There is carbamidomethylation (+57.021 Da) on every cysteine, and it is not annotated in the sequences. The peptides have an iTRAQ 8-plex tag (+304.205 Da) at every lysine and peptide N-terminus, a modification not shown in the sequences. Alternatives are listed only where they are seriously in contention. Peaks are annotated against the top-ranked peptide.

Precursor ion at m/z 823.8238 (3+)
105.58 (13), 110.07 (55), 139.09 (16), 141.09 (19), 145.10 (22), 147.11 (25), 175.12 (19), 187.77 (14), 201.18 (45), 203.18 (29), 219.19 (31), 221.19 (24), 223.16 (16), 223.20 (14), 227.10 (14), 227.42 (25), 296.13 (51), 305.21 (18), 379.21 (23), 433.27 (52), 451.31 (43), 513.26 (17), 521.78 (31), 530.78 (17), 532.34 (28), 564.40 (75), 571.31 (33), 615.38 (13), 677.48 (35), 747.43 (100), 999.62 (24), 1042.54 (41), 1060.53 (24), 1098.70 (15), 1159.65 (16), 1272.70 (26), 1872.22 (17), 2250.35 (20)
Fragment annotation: 110.07 -> immonium H, 227.10 -> internal-PE, 305.21 -> tag ion, 433.27 -> b1+, 451.31 -> y1+, 532.34 -> b2+, 564.40 -> y2+, 615.38 -> b3-H2O+, 677.48 -> y3+, 747.43 -> b4+, 999.62 -> y6+, 1042.54 -> b7-H2O+, 1098.70 -> y7+, 1272.70 -> b9+
Rank 1: QVTNPESVLVVGQHILK
How sure: 0.99
Competing matches: none in contention
Mods: only the fixed ones | Molecular formula: C97[13C]14H189N29[15N]2O31 | Error: -3.3 ppm | Intensity explained: 49% | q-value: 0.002 | Stretches of unproven order: T3-N4, P5-L9, G12-H14

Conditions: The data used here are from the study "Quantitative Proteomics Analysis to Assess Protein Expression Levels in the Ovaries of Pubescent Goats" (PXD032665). Sample source (organism): Capra hircus. Recorded for this sample: strain: Anhui white goat; material: ovary; itraq mix: prepubertal and pubertal ovaries. Digest: trypsin. MS used: Q Exactive HF.